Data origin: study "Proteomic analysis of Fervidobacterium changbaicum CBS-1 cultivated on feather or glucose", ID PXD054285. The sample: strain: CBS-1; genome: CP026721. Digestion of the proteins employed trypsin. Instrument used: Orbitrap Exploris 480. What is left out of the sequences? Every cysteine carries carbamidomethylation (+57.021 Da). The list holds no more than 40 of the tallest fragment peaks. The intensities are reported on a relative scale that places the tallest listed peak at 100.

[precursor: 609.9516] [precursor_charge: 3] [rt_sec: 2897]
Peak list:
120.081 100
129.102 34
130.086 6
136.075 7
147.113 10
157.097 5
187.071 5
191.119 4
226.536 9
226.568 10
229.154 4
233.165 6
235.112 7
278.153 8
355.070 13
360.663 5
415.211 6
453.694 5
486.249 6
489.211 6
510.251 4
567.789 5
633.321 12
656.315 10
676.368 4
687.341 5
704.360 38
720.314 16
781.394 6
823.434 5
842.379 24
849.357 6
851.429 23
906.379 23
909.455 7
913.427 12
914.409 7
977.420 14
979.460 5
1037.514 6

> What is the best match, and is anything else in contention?
KFLEDAFAGESM(ox)AHMK, very high, 99%

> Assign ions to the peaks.
120.081	F immonium
129.102	y1-H2O+
130.086	y1-NH3+
147.113	y1+
187.071	int(DA)
235.112	y4-NH3++
278.153	y2+
360.663	y6++
415.211	y3+
453.694	y8++
486.249	y4+
489.211	y9++
633.321	b5+
656.315	y6-CH4SO+
676.368	a6+
704.360	b6+
720.314	y6+
823.434	a7+
842.379	y8-CH4SO+
849.357	y7+
851.429	b7+
906.379	y8+
977.420	y9+

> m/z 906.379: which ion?
m/z 906.379 is identified as y8+, representing the last 8 residues (GESMAHMK), charge 1+.

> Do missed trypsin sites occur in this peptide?
The peptide has 1, after K1.

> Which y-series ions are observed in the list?
y1, y2, y3, y4, y6, y7, y8 and y9.